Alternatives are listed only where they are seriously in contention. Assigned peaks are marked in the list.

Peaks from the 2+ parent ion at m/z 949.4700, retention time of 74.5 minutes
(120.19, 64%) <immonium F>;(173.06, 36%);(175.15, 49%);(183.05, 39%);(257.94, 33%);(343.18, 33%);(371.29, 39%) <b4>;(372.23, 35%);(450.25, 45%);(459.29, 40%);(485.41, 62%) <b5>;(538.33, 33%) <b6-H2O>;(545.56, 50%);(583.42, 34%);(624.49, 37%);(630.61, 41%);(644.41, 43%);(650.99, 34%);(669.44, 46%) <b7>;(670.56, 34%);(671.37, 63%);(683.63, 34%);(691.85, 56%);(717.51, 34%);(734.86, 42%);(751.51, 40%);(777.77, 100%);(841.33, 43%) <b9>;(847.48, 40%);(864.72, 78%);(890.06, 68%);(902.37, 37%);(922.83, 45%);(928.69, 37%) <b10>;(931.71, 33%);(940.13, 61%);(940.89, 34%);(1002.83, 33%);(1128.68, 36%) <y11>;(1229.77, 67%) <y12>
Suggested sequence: SPDANALTASVQTGGFSFK
Est. probability: 90%
Close rivals: none
Modified residues: none; Precursor error: +1.9 ppm; Matched intensity: 24%; Bonds covered: 6 of 18; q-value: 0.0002; From protein: Putative pilus assembly protein putative (KEC54_14070, A0A2N9ARQ1); Residues: 248-266; Measured neutral mass: 1896.925 Da; Residues the ladder does not order: S1-A4, A6-L7, V11-K19

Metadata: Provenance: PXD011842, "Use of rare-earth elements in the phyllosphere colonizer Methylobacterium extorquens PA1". Source organism: Methylorubrum extorquens PA1. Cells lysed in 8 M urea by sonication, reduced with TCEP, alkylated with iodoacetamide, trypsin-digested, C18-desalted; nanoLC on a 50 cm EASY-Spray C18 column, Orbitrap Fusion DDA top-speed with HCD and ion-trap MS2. The sample: strain: PA1; material: bacterial cells. The protease here was trypsin. The spectra come from Orbitrap Fusion, and fragmentation was by HCD. Fragment tolerance: 0.5 m/z.